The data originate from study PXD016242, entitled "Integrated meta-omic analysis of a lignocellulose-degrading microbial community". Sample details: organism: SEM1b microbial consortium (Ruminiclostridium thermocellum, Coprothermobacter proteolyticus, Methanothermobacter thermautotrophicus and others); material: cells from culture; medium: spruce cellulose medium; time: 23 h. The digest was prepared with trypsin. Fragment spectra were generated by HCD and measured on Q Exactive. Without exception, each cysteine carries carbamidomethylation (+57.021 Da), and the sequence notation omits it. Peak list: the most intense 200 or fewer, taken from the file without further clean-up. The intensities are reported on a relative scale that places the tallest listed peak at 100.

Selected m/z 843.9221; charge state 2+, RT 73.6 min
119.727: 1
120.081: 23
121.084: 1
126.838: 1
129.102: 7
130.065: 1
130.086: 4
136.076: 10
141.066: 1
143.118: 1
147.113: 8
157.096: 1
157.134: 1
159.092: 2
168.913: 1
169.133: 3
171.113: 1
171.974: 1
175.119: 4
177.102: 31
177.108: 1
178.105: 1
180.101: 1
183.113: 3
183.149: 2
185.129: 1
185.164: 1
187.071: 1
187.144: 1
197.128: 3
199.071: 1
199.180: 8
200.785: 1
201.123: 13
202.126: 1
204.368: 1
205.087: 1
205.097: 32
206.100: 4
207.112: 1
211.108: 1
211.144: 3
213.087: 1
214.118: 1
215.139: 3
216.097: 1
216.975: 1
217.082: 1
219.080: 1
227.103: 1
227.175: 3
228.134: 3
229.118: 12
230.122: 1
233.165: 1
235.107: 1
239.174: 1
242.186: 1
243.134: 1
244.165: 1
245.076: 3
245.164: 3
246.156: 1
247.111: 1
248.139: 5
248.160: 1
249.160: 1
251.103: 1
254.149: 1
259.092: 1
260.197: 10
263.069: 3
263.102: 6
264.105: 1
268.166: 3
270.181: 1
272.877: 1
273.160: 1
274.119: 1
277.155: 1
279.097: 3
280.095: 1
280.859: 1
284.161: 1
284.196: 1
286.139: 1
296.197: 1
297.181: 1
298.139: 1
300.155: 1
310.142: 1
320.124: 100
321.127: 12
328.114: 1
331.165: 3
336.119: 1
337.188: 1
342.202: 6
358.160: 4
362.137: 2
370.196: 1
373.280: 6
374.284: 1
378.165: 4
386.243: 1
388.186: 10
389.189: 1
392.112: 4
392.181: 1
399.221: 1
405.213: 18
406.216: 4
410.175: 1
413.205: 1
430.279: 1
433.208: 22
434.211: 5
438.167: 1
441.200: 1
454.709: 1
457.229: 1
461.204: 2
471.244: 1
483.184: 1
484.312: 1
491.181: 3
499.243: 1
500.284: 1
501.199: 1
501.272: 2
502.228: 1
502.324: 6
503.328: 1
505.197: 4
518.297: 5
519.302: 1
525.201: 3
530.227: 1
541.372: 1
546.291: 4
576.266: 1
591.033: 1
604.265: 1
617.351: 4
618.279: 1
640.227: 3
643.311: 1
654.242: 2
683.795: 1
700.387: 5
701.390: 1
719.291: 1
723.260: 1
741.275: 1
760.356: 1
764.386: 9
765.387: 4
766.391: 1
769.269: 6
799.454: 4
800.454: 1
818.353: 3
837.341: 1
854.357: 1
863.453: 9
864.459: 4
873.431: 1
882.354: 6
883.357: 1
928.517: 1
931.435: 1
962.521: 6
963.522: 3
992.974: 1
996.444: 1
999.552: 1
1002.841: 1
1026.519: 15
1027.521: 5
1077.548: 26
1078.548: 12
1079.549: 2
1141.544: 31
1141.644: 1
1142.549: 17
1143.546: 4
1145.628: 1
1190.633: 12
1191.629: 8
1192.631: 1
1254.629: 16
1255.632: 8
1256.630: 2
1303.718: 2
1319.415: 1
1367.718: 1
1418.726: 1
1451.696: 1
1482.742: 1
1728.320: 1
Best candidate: GFDLIDYVM(ox)DEILK
Match confidence: confident
Runners-up: none
Modifications: oxidation on M9 | Calculated mass: 1685.8222 Da | Bonds covered: 12 of 13 | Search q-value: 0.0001 | From protein: Glycogen synthase (glgA, A3DC42) | Location: 310-323 | Residues the ladder does not order: G1-F2
Peak annotations:
b3: 320.124
b2: 205.097
a2: 177.102
y9: 1141.544
y9-CH4SO: 1077.548
imm. F: 120.081
b4: 433.208
a4: 405.213
y9 M+1: 1142.549
y10: 1254.629
y8: 1026.519
internal-DL-CO: 201.123
b3 M+1: 321.127
y9-CH4SO M+1: 1078.548
y10-CH4SO: 1190.633
internal-DL: 229.118
imm. Y: 136.076
y2: 260.197
y7: 863.453
y6: 764.386
y10 M+1: 1255.632
internal-LI-CO: 199.180
y10-CH4SO M+1: 1191.629
y1: 147.113
y1-H2O: 129.102
y4: 502.324
y8-CH4SO: 962.521
internal-DLI: 342.202
internal-FD: 263.102
y3: 373.280
y6-CH4SO: 700.387
y8 M+1: 1027.521
a5: 518.297
b4 M+1: 434.211
b2 M+1: 206.100
y5: 617.351
internal-DYV: 378.165
y7-CH4SO: 799.454
y1-NH3: 130.086
a4 M+1: 406.216
y7 M+1: 864.459
internal-DEI: 358.160
b5: 546.291
y6 M+1: 765.387
internal-M(ox)DE: 392.112
internal-M(ox)DEI: 505.197
y9 M+2: 1143.546
internal-DE: 245.076
internal-DYVM(ox): 525.201
internal-DY: 279.097
y8-CH4SO M+1: 963.522
internal-M(ox)D: 263.069
internal-LI: 227.175
internal-VM(ox)DE: 491.181
internal-EI-CO: 215.139
y10 M+2: 1256.630
y9-CH4SO M+2: 1079.549
internal-VM(ox)D: 362.137
y11-CH4SO: 1303.718
internal-VM(ox): 247.111
internal-EI: 243.134
y10-CH4SO M+2: 1192.631
y2-H2O: 242.186
a2 M+1: 178.105
y12: 1482.742
internal-DY-CO: 251.103
internal-FD-CO: 235.107
y7-CH4SO M+1: 800.454
y11: 1367.718
internal-IDY: 392.181
internal-DEIL: 471.244
y6-CH4SO M+1: 701.390
internal-FD M+1: 264.105
y6 M+2: 766.391
a5 M+1: 519.302
internal-DLID: 457.229
y4-H2O: 484.312
imm. F M+1: 121.084
y3 M+1: 374.284
y4 M+1: 503.328
b6-H2O: 643.311
internal-DL-CO M+1: 202.126
internal-DE-CO: 217.082
internal-YVM(ox): 410.175
internal-DL M+1: 230.122